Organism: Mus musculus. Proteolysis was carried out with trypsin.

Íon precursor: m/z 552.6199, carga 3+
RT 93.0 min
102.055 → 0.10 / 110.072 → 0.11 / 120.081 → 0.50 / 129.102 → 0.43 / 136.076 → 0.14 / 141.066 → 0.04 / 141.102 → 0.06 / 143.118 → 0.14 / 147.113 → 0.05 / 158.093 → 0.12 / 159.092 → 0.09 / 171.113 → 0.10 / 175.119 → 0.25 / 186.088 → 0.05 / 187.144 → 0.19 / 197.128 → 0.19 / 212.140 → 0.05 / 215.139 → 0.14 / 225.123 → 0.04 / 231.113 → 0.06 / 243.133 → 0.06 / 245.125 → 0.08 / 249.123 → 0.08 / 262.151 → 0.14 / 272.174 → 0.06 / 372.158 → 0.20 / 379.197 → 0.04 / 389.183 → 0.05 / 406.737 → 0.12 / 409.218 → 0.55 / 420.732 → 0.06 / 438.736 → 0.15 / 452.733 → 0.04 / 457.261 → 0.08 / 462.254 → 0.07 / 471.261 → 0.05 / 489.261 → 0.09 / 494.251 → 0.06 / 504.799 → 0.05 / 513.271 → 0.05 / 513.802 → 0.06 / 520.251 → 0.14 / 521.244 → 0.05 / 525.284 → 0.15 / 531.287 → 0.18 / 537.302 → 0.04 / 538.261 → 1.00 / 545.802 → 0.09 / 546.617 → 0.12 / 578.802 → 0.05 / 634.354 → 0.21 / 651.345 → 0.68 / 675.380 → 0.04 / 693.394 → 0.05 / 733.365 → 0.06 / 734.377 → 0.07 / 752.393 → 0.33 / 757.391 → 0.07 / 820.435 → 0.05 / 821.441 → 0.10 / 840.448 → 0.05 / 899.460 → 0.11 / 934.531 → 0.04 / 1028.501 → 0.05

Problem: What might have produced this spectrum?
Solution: (pyro)-QLM(ox)KKEFTLEFSR
Estimated confidence: high

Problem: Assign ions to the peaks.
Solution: y4+ = 538.261 | y5+ = 651.345 | y3+ = 409.218 | imm. F = 120.081 | y6+ = 752.393 | y1+ = 175.119 | b3+ = 372.158 | internal TL-CO = 187.144 | a2+ = 197.128 | precursor-CH4SO+++ = 531.287 | internal TL = 215.139 | y4-H2O+ = 520.251 | y2+ = 262.151 | y1-NH3+ = 158.093 | precursor-H2O+++ = 546.617 | y7+ = 899.460 | imm. E = 102.055 | internal FT = 249.123 | y2-NH3+ = 245.125 | b6+ = 757.391 | y6-H2O+ = 734.377 | internal LE = 243.133 | internal FT-H2O = 231.113 | b8-H2O++ = 494.251 | y8+ = 1028.501 | y9++ = 578.802 | b6-CH4SO+ = 693.394 | b6++ = 379.197 | b2+ = 225.123 | b7++ = 452.733

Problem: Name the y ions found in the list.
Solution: y1, y2, y3, y4, y5, y6, y7, y8 and y9.

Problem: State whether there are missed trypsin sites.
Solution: The count is 2, after K4 and K5.

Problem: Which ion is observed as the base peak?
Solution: m/z 538.261 is due to y4+, that is, the last 4 residues (EFSR), charge 1+.

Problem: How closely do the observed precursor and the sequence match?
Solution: Calculated m/z: 552.6202; error: -0.6 ppm.